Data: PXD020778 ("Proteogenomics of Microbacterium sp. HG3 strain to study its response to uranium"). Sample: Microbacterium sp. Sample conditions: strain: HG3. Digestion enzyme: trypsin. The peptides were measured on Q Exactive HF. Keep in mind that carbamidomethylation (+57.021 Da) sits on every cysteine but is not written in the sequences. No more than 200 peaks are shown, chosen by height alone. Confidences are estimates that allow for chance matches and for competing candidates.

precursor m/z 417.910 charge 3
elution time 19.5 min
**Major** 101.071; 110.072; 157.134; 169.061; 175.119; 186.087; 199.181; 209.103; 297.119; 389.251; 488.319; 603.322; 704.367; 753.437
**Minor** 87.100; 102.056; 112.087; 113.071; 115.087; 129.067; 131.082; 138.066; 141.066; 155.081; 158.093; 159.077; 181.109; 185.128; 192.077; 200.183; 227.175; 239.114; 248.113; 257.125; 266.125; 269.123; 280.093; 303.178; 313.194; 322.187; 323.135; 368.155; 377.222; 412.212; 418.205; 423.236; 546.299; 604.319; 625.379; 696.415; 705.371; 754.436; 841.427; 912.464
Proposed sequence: ILIAHTGGGSGLR 0.99
Calculated monoisotopic mass: 1250.7095 Da | Share of listed intensity explained: 59% | Bond coverage: 7 of 12 | Stretches of unproven order: G8-L12
Interpreted peaks: y1 = 175.119 | y6 = 546.299 | y7 = 603.322 | y8 = 704.367 | y9 = 841.427 | y10 = 912.464 | b2 = 227.175 | y1-17 = 158.093 | y9-18^2 = 412.212 | a2 = 199.181 | TG-28 internal = 131.082 | TG-18 internal = 141.066 | IA-28 internal = 157.134 | TG internal = 159.077 | AH-28 internal = 181.109 | IA internal = 185.128 | AH internal = 209.103 | HT internal = 239.114 | IAH internal = 322.187 | IAHT internal = 423.236 | imm(H) = 110.072 | imm(R-17) = 112.087 | a2 13C = 200.183 | y8 13C = 705.371
Looks chimeric with: EGQAIGAHVTLR (3+), giving y3 = 389.251 | y4 = 488.319 | y5 = 625.379 | y6 = 696.415 | y7 = 753.437